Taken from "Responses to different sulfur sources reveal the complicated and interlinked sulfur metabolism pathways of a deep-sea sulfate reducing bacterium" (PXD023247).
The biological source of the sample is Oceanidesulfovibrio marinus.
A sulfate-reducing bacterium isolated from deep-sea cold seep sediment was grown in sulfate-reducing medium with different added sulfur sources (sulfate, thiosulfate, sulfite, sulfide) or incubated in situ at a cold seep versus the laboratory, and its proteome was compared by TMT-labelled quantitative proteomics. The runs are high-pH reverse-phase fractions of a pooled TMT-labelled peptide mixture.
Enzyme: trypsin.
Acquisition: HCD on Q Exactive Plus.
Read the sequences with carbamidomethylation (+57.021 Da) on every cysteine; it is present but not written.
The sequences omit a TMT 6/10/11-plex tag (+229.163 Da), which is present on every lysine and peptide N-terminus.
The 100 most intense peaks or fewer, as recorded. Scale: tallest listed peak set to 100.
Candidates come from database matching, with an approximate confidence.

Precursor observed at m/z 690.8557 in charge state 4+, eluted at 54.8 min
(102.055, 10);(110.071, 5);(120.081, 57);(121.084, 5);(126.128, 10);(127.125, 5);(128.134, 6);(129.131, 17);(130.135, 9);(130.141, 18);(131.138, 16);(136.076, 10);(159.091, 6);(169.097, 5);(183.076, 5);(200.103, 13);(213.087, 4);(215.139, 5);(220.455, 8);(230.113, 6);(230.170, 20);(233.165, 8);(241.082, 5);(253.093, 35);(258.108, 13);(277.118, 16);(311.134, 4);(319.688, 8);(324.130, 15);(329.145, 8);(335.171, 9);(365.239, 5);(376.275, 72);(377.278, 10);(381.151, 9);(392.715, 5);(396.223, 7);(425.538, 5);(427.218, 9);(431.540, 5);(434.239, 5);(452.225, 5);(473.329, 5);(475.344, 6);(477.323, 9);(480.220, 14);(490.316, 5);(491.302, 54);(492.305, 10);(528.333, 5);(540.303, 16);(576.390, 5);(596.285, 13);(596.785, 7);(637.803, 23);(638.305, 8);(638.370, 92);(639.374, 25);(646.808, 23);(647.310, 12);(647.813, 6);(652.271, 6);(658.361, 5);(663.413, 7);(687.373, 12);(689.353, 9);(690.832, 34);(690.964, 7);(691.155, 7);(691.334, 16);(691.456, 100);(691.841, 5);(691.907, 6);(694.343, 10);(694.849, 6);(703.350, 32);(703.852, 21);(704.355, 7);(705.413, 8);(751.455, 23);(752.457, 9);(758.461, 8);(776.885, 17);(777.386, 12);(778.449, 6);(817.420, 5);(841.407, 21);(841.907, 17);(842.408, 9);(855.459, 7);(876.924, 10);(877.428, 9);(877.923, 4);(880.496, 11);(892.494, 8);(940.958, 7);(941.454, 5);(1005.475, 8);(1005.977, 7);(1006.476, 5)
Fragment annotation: 376.28 [y1+], 491.30 [y2+], 638.37 [y3+], 319.69 [y3++], 751.46 [y4+], 880.50 [y5+], 540.30 [y7++], 596.29 [b9++], 646.81 [b10++], 703.35 [b11++], 776.89 [b12++], 841.41 [b13++], 876.92 [b14++], 940.96 [b15++], 1005.48 [b16++], 637.80 [b10-H2O++], 694.34 [b11-H2O++], 200.10 [AQ internal], 215.14 [TL internal], 230.11 [QE-CO internal], 258.11 [QE internal], 277.12 [FE internal], 311.13 [EAQ-H2O internal], 329.15 [EAQ internal], 102.06 [imm(E)], 110.07 [imm(H)], 120.08 [imm(F)], 136.08 [imm(Y)], 230.17 [cleaved tag], 126.13 [tag reporter], 127.13 [tag reporter], 128.13 [tag reporter], 129.13 [tag reporter], 130.14 [tag reporter], 130.14 [tag reporter], 131.14 [tag reporter], 121.08 [imm(F) 13C], 377.28 [y1+ 13C], 492.31 [y2+ 13C], 596.79 [b9++ 13C], 638.31 [b10-H2O++ 13C], 639.37 [y3+ 13C], 647.31 [b10++ 13C], 647.81 [b10++ 13C2], 694.85 [b11-H2O++ 13C], 703.85 [b11++ 13C], 704.36 [b11++ 13C2], 752.46 [y4+ 13C], 777.39 [b12++ 13C], 841.91 [b13++ 13C], 842.41 [b13++ 13C2], 877.43 [b14++ 13C], 877.92 [b14++ 13C2], 941.45 [b15++ 13C], 1005.98 [b16++ 13C], 1006.48 [b16++ 13C2]
Plausible peptides:
1. DHAGVGDFYTLFEAQEIFDK (0.99)
Precursor error: +3.2 ppm
Intensity explained: 66%
Protein: sulfate adenylyltransferase (sat, A0A6P1ZKR7)
Position in protein: 304-323
Organism: Oceanidesulfovibrio marinus
Order not shown by the fragments: D1-Y9